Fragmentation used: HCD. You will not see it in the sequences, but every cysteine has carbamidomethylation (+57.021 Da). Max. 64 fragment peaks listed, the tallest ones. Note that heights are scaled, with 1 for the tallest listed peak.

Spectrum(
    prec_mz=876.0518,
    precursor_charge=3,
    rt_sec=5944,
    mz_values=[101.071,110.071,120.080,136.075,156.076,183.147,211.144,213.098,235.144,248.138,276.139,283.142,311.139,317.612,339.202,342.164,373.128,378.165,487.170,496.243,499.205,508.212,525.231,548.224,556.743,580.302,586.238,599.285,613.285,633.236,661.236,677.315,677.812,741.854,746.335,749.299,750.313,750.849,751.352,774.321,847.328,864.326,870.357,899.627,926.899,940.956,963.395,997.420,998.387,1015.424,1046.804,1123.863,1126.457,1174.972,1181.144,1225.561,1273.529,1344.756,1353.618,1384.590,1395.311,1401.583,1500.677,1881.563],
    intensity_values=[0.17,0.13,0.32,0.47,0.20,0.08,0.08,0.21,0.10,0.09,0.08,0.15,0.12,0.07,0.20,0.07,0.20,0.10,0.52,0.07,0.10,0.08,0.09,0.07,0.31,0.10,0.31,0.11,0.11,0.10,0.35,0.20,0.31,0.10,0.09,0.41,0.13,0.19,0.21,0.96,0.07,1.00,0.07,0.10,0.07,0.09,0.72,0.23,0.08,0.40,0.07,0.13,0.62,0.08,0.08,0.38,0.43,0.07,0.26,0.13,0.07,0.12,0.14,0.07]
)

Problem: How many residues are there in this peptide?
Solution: Its length is 22 residues.

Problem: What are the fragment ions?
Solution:
| m/z | ion |
|---|---|
| 156.08 | y1+ +H |
| 213.10 | y2+ +G |
| 373.13 | y3+ +C |
| 487.17 | y4+ +N |
| 586.24 | y5+ +V |
| 749.30 | y6+ +Y |
| 864.33 | y7+ +D |
| 963.40 | y8+ +V |
| 1126.46 | y9+ +Y |
| 1273.53 | y10+ +F |
| 1401.58 | y11+ +Q |
| 661.24 | b5+ |
| 774.32 | b6+ +I |
| 1015.42 | b9+ +PGS |
| 508.21 | b9++ |
| 556.74 | b10++ +P |
| 1225.56 | b11+ +L |
| 613.29 | b11++ |
| 1353.62 | b12+ +Q |
| 677.32 | b12++ |
| 1500.68 | b13+ +F |
| 750.85 | b13++ |
| 997.42 | b9-H2O+ |
| 183.15 | int(IP-CO) |
| 211.14 | int(IP) |
| 283.14 | int(FY-CO) |
| 311.14 | int(FY) |
| 339.20 | int(PLQ) |
| 378.17 | int(YVD) |
| 525.23 | int(FYVD) |
| 101.07 | immonium Q |
| 110.07 | immonium H |
| 120.08 | immonium F |
| 136.08 | immonium Y |
| 677.81 | b12++ 13C |
| 751.35 | b13++ 13C |

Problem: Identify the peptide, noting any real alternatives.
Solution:
1. YDNMHIPGSPLQFYVDYVNCGH: 0.99

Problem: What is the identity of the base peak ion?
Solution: At m/z 864.326 the ion is y7+, which denotes the last 7 residues (DYVNCGH), charge 1+.

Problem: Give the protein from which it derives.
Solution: Filamin-A (FLNA, P21333), residues 1846 to 1867.